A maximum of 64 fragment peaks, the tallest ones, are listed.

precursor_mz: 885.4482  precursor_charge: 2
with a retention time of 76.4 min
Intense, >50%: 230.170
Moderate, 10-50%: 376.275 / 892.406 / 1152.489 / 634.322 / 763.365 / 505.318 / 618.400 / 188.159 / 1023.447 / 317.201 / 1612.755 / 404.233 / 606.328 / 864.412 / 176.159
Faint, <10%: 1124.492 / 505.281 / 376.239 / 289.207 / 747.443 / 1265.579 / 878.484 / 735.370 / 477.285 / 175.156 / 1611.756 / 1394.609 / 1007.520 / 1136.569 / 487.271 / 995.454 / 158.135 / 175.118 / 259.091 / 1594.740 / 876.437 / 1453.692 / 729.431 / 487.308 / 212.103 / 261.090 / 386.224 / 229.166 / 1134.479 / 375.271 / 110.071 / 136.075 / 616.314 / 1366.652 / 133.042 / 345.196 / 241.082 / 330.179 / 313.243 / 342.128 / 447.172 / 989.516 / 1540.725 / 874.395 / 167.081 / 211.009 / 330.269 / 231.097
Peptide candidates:
  [TMT6plex]-SSTEEEMEIEK[TMT6plex], 99%
Modified residues: a TMT 6/10/11-plex tag on the N-terminus and a TMT 6/10/11-plex tag on K11; Elemental formula: C68[13C]8H126N14[15N]2O29S; Calculated mass: 1768.8806 Da; Error: +0.7 ppm; Bond coverage: 10 of 10; Protein: Golgin subfamily B member 1 (GOLGB1, Q14789); Location: 138-148; Precursor neutral mass: 1768.882 Da
Assigned peaks:
y1 +K[TMT6plex]	376.28
y2 +E	505.32
y3 +I	618.40
y4 +E	747.44
y5 +M	878.48
y6 +E	1007.52
y7 +E	1136.57
y9 +TE	1366.65
y10 +S	1453.69
b1 +[TMT6plex]-S	317.20
b2 +S	404.23
b3 +T	505.28
b4 +E	634.32
b5 +E	763.37
b6 +E	892.41
b7 +M	1023.45
b8 +E	1152.49
b9 +I	1265.58
b10 +E	1394.61
y2-H2O	487.31
y4-H2O	729.43
y6-H2O	989.52
b2-H2O	386.22
b3-H2O	487.27
b4-H2O	616.31
b6-H2O	874.40
b8-H2O	1134.48
a1	289.21
a2	376.24
a3	477.29
a4	606.33
a5	735.37
a6	864.41
a7	995.45
a8	1124.49
prec-H2O++	876.44
internal TE	231.10
internal EE-H2O	241.08
internal EE	259.09
internal EM	261.09
internal STEE	447.17
tag ion	230.17

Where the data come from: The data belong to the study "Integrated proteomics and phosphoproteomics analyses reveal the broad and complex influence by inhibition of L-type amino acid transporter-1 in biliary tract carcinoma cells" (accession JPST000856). organism=Homo sapiens. Sample details: strain: KKU-213; material: biliary tract cancer cells; extract: whole proteome. Enzyme: trypsin. For these measurements the instrument was Q Exactive.